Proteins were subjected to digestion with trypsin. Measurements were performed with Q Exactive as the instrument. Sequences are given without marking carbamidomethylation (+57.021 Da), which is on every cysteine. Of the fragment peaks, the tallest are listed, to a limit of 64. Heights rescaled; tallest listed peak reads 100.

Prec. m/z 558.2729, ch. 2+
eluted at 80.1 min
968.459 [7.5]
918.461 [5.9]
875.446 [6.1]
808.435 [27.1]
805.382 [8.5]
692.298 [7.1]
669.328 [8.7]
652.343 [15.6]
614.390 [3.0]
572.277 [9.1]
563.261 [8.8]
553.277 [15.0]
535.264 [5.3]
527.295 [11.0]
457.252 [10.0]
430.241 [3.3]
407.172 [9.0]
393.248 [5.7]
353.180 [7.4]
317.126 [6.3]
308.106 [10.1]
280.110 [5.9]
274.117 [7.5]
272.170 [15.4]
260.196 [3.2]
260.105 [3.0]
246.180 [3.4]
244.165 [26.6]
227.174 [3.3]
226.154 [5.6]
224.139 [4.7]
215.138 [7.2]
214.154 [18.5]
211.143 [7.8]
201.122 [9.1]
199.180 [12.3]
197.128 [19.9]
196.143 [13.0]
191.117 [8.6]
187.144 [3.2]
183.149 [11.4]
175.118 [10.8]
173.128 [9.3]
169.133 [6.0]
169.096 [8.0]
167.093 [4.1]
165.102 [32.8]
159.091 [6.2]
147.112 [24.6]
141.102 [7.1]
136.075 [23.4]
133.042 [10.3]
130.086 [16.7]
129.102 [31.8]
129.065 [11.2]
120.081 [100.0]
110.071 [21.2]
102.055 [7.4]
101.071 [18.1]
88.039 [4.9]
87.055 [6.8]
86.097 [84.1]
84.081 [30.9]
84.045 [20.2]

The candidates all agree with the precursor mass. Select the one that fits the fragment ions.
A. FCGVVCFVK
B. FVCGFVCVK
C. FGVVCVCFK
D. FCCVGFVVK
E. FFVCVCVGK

The answer is FCGVVCFVK, option A.

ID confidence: 0.99
Labelled peaks: 84.081 (K-NH3 immonium); 120.081 (F immonium); 129.102 (y1-H2O); 130.086 (y1-NH3); 133.042 (C(cam) immonium); 147.112 (y1); 246.180 (y2); 280.110 (a2); 308.106 (b2); 317.126 (int(CGV)); 393.248 (y3); 407.172 (int(VCF)); 535.264 (y4-H2O); 553.277 (y4); 563.261 (b5); 652.343 (y5); 808.435 (y7); 968.459 (y8)